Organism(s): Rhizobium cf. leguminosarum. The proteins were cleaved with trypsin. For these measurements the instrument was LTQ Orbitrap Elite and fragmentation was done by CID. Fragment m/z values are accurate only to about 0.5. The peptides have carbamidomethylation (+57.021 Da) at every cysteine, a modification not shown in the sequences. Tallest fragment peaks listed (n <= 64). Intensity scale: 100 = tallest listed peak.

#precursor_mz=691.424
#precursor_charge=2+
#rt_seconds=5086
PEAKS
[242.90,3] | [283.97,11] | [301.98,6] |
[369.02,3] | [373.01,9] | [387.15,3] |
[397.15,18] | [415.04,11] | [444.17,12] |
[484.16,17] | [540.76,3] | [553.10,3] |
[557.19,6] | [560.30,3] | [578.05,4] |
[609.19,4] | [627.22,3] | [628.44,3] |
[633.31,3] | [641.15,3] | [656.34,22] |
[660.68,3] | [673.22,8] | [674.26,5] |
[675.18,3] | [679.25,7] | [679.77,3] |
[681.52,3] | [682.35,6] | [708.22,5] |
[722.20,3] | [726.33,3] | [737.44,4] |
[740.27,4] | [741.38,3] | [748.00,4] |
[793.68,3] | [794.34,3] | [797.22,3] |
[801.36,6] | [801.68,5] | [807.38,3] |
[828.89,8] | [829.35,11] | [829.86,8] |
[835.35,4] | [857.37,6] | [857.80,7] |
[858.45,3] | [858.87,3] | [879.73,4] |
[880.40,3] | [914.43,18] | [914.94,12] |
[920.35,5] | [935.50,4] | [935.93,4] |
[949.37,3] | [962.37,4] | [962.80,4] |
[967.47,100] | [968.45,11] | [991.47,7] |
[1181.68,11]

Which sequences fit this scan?
SITIPTIVIAPTR [almost certain]

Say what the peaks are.
283.97 b3-H2O, 301.98 b3, 373.01 y3, 387.15 a4, 397.15 b4-H2O, 415.04 b4, 444.17 y4, 484.16 a5 or y9^2, 557.19 y5, 656.34 y6, 708.22 b7-H2O, 726.33 b7, 807.38 b8-H2O, 949.37 y9-H2O, 967.47 y9, 968.45 y9+i, 991.47 b10-H2O, 1181.68 y11

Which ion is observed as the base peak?
m/z 967.47: y9, the last 9 residues (PTIVIAPTR), charge 1+.